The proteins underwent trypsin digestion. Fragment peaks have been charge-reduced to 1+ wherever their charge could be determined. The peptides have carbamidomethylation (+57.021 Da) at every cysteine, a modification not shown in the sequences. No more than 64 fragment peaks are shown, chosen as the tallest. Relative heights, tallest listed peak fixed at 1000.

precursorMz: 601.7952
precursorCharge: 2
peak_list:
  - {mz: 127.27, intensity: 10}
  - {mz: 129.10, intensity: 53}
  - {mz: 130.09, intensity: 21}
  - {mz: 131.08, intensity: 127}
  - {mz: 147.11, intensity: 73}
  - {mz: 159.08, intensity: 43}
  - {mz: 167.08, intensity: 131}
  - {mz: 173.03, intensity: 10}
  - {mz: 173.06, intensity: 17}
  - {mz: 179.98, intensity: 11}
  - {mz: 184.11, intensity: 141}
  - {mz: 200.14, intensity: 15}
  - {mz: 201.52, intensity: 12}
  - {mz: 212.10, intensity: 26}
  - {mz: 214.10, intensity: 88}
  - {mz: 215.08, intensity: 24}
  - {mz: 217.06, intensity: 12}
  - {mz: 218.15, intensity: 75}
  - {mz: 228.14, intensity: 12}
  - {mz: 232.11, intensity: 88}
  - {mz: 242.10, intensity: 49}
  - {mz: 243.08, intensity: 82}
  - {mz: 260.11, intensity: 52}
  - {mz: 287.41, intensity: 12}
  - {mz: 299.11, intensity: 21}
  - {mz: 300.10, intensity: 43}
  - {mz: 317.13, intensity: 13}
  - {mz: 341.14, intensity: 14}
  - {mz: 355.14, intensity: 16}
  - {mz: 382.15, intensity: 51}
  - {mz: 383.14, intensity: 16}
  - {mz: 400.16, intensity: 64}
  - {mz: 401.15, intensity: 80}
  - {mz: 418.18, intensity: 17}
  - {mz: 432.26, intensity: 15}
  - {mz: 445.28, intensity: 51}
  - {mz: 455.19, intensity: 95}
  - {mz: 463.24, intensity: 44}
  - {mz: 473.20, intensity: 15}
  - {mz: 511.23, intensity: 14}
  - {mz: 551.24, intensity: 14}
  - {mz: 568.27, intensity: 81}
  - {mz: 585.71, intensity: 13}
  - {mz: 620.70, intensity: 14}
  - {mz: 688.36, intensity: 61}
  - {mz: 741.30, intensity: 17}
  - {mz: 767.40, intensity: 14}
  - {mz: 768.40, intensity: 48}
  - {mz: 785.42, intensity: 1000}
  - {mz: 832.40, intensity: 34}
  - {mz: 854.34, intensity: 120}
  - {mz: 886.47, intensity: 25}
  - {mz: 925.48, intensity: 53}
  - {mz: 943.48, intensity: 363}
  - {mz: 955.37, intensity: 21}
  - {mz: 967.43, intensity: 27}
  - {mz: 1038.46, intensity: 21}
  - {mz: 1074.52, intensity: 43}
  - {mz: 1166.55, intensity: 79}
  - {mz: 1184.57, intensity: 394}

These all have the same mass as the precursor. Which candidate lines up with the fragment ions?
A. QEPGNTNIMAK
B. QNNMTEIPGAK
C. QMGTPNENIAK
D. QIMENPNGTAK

Pick C, QMGTPNENIAK. b and y ions with a match: 3 for A, 3 for B, 11 for C and 3 for D.

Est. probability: 99%
Assigned peaks: [(147.11, "y1+ +K"), (218.15, "y2+ +A"), (445.28, "y4+ +NI"), (688.36, "y6+ +NE"), (785.42, "y7+ +P"), (886.47, "y8+ +T"), (943.48, "y9+ +G"), (1074.52, "y10+ +M"), (260.11, "b2+ +QM"), (317.13, "b3+ +G"), (418.18, "b4+ +T"), (129.10, "y1-H2O+"), (130.09, "y1-NH3+"), (200.14, "y2-H2O+"), (767.40, "y7-H2O+"), (925.48, "y9-H2O+"), (463.24, "y9-H2O++"), (242.10, "b2-H2O+"), (243.08, "b2-NH3+"), (299.11, "b3-H2O+"), (300.10, "b3-NH3+"), (400.16, "b4-H2O+"), (401.15, "b4-NH3+"), (854.34, "b8-H2O+"), (967.43, "b9-H2O+"), (1038.46, "b10-H2O+"), (232.11, "a2+"), (131.08, "int. GT-CO"), (159.08, "int. GT"), (184.11, "int. PN-CO"), (212.10, "int. PN"), (228.14, "int. NI"), (455.19, "int. PNEN"), (568.27, "int. PNENI")]